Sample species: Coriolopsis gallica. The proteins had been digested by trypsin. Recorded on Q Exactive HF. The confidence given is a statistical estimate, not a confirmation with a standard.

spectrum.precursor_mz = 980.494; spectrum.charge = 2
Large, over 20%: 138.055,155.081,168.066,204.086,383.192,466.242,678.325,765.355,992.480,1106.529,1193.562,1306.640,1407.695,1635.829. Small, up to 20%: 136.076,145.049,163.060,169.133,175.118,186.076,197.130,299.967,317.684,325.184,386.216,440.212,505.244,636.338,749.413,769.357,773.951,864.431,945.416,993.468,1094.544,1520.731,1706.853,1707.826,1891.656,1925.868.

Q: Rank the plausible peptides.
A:
#1 GPVADLTISNGAVSPDGFSR | 99%

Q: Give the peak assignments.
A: 155.081 -> b2, 169.133 -> internal PV-CO, 175.118 -> y1, 197.130 -> internal PV, 325.184 -> b4, 383.192 -> internal PVAD, 440.212 -> b5, 466.242 -> y4, 636.338 -> b7-H2O, 678.325 -> y6, 749.413 -> b8-H2O, 765.355 -> y7, 864.431 -> y8, 992.480 -> y10, 993.468 -> y10 iso1, 1106.529 -> y11, 1193.562 -> y12, 1306.640 -> y13, 1407.695 -> y14, 1635.829 -> y16, 1706.853 -> y17

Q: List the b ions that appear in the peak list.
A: b2, b4 and b5.

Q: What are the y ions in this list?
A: y1, y4, y6, y7, y8, y10, y11, y12, y13, y14, y16 and y17.

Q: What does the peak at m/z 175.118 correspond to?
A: The peak at m/z 175.118 comes from y1, that is, the last residue (R), charge 1+.

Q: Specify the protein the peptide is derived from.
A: laccase (C6G7V1), residues 24 to 43 (other genes whose proteins hold it: 3).